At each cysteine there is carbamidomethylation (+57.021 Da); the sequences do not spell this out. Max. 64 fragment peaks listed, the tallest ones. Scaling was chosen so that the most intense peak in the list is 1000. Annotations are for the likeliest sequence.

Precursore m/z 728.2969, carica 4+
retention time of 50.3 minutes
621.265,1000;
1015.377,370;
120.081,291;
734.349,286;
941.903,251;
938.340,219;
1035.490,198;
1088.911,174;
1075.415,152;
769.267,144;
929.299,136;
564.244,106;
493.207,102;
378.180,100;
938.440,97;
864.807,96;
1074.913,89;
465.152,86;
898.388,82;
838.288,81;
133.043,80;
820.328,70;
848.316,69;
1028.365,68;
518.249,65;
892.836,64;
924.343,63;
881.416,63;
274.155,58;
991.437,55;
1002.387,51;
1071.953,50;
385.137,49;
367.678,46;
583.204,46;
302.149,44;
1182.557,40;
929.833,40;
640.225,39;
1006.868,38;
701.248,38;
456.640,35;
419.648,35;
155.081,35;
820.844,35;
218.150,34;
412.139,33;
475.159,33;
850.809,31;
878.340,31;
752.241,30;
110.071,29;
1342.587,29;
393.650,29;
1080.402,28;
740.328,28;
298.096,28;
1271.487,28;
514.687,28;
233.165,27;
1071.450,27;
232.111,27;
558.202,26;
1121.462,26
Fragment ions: 218.15 is y2, 378.18 is y3, 493.21 is y4, 564.24 is y5, 621.27 is y6, 734.35 is y7, 367.68 is y7++, 881.42 is y8, 938.44 is y9, 1035.49 is y10, 518.25 is y10++, 1182.56 is y11, 1342.59 is y12, 740.33 is y13++, 898.39 is y16++, 941.90 is y17++, 991.44 is y18++, 1071.45 is y19++, 412.14 is b3, 583.20 is b5, 640.23 is b6, 769.27 is b7, 385.14 is b7++, 929.30 is b8, 465.15 is b8++, 1028.37 is b9, 514.69 is b9++, 558.20 is b10++, 1271.49 is b12, 864.81 is b15++, 938.34 is b16++, 1015.38 is b18++, 1088.91 is b19++, 752.24 is b7-NH3, 456.64 is b8-NH3++, 929.83 is b16-NH3++, 1006.87 is b18-NH3++, 1080.40 is b19-NH3++, 155.08 is int(PG), 298.10 is int(CH), 302.15 is int(FPG), 110.07 is imm H, 120.08 is imm F, 133.04 is imm C(cam), 1071.95 is y19++ M+1
Match: NCHGNGECVSGVCHCFPGFLGADCAK
Posterior probability: 99%
Also possible: none
Modified residues: only the fixed ones
Formula: C118H176N38O39S5
Calculated monoisotopic mass: 2909.1560 Da
Error: +0.8 ppm
Protein: Teneurin-2 (TENM2, Q9NT68)
Observed mass: 2909.158 Da

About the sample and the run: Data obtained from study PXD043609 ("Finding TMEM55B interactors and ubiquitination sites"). The sample was sourced from Homo sapiens. Sample details: strain: U2OS; material: cells; genotype: overexpression of TMEM55B-GFP; extract: GFP immunoprecipitation, gel bands. enzyme=trypsin. The measurements used Orbitrap Fusion Lumos as the mass spectrometer and HCD for fragmentation.